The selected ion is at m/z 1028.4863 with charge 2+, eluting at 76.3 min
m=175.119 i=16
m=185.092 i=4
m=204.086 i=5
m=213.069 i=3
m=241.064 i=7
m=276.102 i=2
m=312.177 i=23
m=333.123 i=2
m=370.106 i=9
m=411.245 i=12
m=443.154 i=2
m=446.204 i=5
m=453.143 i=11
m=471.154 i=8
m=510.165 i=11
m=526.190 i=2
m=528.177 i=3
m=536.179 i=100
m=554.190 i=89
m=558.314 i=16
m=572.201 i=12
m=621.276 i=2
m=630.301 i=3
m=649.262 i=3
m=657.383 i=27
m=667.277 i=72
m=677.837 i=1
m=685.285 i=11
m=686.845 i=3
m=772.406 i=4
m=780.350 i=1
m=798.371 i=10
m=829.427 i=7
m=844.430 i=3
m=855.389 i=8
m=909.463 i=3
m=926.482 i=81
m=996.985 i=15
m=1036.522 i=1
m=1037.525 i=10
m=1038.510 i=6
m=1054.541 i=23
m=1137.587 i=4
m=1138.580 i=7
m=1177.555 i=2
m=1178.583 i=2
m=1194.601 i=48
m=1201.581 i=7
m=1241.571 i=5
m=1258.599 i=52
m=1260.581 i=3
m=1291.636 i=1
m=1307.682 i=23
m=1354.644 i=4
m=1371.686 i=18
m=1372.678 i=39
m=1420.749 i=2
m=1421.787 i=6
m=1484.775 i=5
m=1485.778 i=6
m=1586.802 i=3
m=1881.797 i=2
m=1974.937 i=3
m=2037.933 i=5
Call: C[Pyro-carbamidomethyl]PETTILGM[Oxidation]QPGDVFVHR (confidence 75%)
Ions assigned:
554.190  b5-H2O
926.482  y8
667.277  b6-H2O
1258.599  y11
1194.601  y11-CH4SO
657.383  y5
312.177  y2
1307.682  y12-CH4SO
1054.541  y9
1371.686  y12
558.314  y4
175.119  y1
411.245  y3
572.201  b5
453.143  b4-H2O
685.285  b6
798.371  b7
370.106  b3
855.389  b8
471.154  b4
1201.581  y10
829.427  y7
241.064  b2
1485.778  y13 isotope
446.204  internal LGM[Oxidation]Q
1241.571  y11-NH3
1484.775  y13
772.406  y6
1354.644  y12-NH3
909.463  y8-NH3
213.069  a2
333.123  internal GM[Oxidation]Q
276.102  internal M[Oxidation]Q
1036.522  y9-H2O
677.837  y12-NH3 2+

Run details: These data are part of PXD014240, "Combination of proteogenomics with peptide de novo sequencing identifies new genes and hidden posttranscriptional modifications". The sample under study is from Sordaria macrospora. Digestion: trypsin.